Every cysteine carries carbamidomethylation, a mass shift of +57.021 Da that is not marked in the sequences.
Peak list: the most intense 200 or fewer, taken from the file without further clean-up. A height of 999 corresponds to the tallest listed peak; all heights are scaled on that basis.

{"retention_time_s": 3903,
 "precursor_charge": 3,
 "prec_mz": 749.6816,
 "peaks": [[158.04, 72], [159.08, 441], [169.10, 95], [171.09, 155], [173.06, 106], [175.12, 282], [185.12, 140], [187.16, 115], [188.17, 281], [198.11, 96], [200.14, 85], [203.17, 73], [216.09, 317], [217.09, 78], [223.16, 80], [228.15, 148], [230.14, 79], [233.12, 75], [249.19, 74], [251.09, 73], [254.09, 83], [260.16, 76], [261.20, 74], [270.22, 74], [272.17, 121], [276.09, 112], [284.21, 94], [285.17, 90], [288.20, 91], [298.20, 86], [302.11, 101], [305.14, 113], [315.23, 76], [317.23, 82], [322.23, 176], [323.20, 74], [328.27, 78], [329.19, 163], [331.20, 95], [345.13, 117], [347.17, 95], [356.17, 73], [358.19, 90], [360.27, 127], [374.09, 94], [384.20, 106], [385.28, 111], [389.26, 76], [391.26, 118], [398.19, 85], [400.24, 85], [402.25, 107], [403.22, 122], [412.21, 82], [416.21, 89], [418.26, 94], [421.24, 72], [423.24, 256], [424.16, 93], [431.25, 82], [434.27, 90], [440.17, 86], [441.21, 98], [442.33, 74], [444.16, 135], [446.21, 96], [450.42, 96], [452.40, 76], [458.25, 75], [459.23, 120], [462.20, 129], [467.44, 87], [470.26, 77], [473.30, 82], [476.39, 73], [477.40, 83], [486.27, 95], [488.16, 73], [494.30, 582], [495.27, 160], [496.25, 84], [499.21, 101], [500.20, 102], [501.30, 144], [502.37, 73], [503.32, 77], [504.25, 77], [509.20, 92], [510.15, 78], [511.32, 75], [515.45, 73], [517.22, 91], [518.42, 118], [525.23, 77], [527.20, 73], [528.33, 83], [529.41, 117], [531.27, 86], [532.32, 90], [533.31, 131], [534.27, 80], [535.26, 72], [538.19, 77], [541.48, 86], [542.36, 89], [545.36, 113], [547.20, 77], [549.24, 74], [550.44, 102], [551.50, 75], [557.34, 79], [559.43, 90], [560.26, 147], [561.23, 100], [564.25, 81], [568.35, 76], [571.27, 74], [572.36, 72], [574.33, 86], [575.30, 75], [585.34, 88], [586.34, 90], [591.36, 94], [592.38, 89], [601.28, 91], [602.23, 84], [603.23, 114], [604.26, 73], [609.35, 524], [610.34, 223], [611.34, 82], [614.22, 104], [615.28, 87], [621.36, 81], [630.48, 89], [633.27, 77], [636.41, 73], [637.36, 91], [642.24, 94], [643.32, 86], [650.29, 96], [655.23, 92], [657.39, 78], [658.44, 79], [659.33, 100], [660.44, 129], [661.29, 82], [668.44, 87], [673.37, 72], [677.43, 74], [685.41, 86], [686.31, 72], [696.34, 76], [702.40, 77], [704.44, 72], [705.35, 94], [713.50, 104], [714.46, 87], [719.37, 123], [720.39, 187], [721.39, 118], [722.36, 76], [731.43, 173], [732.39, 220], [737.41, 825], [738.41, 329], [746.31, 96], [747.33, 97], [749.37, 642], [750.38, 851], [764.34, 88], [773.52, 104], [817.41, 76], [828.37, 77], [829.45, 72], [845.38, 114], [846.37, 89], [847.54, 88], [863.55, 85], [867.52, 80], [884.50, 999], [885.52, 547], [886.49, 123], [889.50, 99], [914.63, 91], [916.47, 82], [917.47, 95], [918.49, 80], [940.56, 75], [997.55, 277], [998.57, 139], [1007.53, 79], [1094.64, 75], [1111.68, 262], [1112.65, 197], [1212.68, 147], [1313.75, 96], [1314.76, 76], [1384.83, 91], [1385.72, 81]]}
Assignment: NTWDCSVATTNLFQDATFR
P(correct): 0.99
Elemental formula: C97H143N27O33S
Monoisotopic mass: 2246.0062 Da
Precursor mass error: +7.4 ppm
Explained intensity: 35%
Identified fragments: 159.08 = immonium W, 175.12 = y1, 188.17 = a2, 198.11 = b2-H2O, 216.09 = b2, 322.23 = y2, 384.20 = b3-H2O, 402.25 = b3, 423.24 = y3, 424.16 = y3 13C, 476.39 = y4-H2O, 494.30 = y4, 495.27 = y4 13C, 499.21 = b4-H2O or y8²⁺, 500.20 = b4-NH3, 517.22 = b4, 518.42 = b9²⁺, 591.36 = y5-H2O, 609.35 = y5, 610.34 = y5 13C, 657.39 = y11²⁺, 673.37 = b12-H2O²⁺, 719.37 = y6-H2O, 720.39 = y6-NH3, 737.41 = y6, 738.41 = y6 13C, 746.31 = b6-H2O, 764.34 = b6, 845.38 = b7-H2O, 884.50 = y7, 885.52 = y7 13C, 997.55 = y8, 998.57 = y8 13C, 1111.68 = y9, 1112.65 = y9 13C, 1212.68 = y10, 1313.75 = y11, 1314.76 = y11 13C

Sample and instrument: The sample comes from Trypanosoma brucei. Conditions of this sample: strain: procyclic form 29-13; material: mitochondrial extract; extract: streptavidin pulldown of biotinylated proteins; genotype: RESC6-TurboID, RESC14 RNAi. Digestion was done with trypsin. Run on Orbitrap Fusion Lumos, fragmented with HCD. MS2 resolution: low (0.5 m/z tolerance).